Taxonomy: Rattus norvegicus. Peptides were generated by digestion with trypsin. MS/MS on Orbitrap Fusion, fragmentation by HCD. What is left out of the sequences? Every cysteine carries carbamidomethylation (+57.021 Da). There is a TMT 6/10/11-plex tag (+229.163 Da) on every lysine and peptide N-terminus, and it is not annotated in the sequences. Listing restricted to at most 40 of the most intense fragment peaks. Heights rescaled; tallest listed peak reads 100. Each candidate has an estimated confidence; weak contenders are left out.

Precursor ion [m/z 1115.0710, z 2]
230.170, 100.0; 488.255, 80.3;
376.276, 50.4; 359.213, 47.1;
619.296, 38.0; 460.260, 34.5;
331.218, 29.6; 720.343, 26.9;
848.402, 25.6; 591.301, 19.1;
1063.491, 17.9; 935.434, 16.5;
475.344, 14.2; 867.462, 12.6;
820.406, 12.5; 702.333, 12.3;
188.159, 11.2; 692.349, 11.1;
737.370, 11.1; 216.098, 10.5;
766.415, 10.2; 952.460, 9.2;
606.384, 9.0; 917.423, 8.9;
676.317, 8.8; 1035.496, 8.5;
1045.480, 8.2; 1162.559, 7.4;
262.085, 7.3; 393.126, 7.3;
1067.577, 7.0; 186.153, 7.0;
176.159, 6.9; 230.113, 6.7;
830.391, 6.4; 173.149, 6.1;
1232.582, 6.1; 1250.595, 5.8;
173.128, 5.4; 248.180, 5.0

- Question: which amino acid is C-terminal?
  Lysine [K].

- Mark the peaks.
  376.276 -> y_1 +K; 475.344 -> y_2 +V; 606.384 -> y_3 +M; 766.415 -> y_4 +C; 867.462 -> y_5 +T; 1067.577 -> y_7 +SI; 359.213 -> b_1 +E; 488.255 -> b_2 +E; 619.296 -> b_3 +M; 720.343 -> b_4 +T; 848.402 -> b_5 +Q; 935.434 -> b_6 +S; 1063.491 -> b_7 +Q; 1162.559 -> b_8 +V; 702.333 -> b_4-H2O; 830.391 -> b_5-H2O; 917.423 -> b_6-H2O; 1045.480 -> b_7-H2O; 331.218 -> a_1; 460.260 -> a_2; 591.301 -> a_3; 692.349 -> a_4; 820.406 -> a_5; 1035.496 -> a_7; 216.098 -> internal QS; 230.113 -> internal TQ; 262.085 -> internal TC; 393.126 -> internal TCM; 230.170 -> intact tag

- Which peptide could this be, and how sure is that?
  * EEMTQSQVSITCMVK (0.99)